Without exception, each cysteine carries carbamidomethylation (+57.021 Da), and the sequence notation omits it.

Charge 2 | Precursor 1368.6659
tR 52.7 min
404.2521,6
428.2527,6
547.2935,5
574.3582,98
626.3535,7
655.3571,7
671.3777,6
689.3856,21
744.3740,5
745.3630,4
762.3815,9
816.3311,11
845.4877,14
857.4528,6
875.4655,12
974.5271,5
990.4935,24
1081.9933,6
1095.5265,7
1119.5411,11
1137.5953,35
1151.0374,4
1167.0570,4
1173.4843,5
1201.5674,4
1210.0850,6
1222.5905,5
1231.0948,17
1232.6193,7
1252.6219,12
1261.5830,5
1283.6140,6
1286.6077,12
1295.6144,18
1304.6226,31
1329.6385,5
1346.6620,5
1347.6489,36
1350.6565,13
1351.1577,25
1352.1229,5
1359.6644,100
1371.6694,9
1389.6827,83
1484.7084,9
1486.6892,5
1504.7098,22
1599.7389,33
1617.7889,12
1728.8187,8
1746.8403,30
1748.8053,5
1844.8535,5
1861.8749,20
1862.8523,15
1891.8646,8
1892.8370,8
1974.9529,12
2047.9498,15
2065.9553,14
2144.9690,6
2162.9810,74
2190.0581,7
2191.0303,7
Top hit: LGFTQSQIDEIDHDYERDGLKEK
Estimated confidence: very strong, 99%
Mods: none; Theoretical neutral mass: 2735.3039 Da; Precursor mass error: +4.9 ppm; Matched intensity: 84%; Cleavages seen: 18 of 22; Protein's organism: Homo sapiens; Measured neutral mass: 2735.317 Da
Assignments:
y3	404.25
y5	574.36
y6	689.39
y7	845.49
y8	974.53
y9	1137.60
y10	1252.62
y11	1389.68
y12	1504.71
y13	1617.79
y14	1746.84
y15	1861.87
y16	1974.95
y18	2190.06
y18^2	1095.53
y20^2	1210.09
y21^2	1283.61
b5	547.29
b7	762.38
b8	875.47
b9	990.49
b10	1119.54
b11	1232.62
b12	1347.65
b13	1484.71
b14	1599.74
b16	1891.86
b17	2047.95
b18	2162.98
b18^2	1081.99
b20^2	1167.06
b21^2	1231.09
b22^2	1295.61
y6-H2O	671.38
y11-H2O	1371.67
y12-H2O	1486.69
y14-H2O	1728.82
y15-NH3	1844.85
y19-NH3^2	1151.04
y20-NH3^2	1201.57
b7-H2O	744.37
b7-NH3	745.36
b8-H2O	857.45
b12-H2O	1329.64
b18-H2O	2144.97
b21-NH3^2	1222.59
b22-H2O^2	1286.61
precursor-H2O^2	1359.66
internal GLKE	428.25

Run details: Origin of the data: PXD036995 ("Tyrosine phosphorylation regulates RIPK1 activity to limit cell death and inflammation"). The analysed material came from Homo sapiens. Conditions of this sample: strain: HEK293T; material: cells; genotype: overexpression of Flag-tagged human RIPK1; treatment: anti-Flag pull-down of Flag-RIPK1; extract: anti-Flag immunoprecipitate, in-gel tryptic digest. The protein sample was treated with trypsin for digestion. Data were collected with HCD fragmentation on Orbitrap Fusion.